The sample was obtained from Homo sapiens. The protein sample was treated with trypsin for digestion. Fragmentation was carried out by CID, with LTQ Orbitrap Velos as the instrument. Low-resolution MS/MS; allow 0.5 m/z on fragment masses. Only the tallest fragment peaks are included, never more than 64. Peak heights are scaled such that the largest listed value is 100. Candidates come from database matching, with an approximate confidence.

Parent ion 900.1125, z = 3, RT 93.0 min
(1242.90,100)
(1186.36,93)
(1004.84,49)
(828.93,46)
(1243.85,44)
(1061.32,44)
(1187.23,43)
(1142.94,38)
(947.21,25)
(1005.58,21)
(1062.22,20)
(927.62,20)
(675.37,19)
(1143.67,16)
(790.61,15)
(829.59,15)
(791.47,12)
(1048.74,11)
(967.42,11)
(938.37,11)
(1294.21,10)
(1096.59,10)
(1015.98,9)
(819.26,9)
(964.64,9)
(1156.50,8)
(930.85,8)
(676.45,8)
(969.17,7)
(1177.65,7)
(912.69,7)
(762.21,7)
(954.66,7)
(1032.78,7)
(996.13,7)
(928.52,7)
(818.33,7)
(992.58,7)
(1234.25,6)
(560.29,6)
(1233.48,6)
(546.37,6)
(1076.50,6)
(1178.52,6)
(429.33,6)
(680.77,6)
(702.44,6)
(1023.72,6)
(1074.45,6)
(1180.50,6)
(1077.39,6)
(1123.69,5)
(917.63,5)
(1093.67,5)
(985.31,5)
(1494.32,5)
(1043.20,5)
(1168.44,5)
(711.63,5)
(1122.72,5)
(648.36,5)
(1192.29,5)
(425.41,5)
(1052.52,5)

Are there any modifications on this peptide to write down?
Nope.

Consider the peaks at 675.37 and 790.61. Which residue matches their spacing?
Peak-to-peak difference 115.24; matches aspartate (D), residue mass 115.03.

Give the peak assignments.
675.37 -> y6; 790.61 -> y7 +D; 927.62 -> y8 +H; 680.77 -> y11²⁺ +RYL; 947.21 -> y15²⁺; 1004.84 -> y16²⁺ +D; 1061.32 -> y17²⁺ +I; 1142.94 -> y18²⁺ +Y; 1186.36 -> y19²⁺ +S; 1242.90 -> y20²⁺ +I; 828.93 -> y20³⁺; 1023.72 -> y9-NH3; 938.37 -> y15-H2O²⁺; 917.63 -> b8-H2O; 676.45 -> y6 13C; 928.52 -> y8 13C

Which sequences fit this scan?
TIISYIDEQFERYLHDESGLNR (very high, 99%)

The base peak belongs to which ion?
The peak at m/z 1242.90 is the ion y20²⁺, which here means the last 20 residues (ISYIDEQFERYLHDESGLNR), charge 2+.

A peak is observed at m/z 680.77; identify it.
The peak at m/z 680.77 belongs to y11²⁺, i.e. the last 11 residues (RYLHDESGLNR), charge 2+.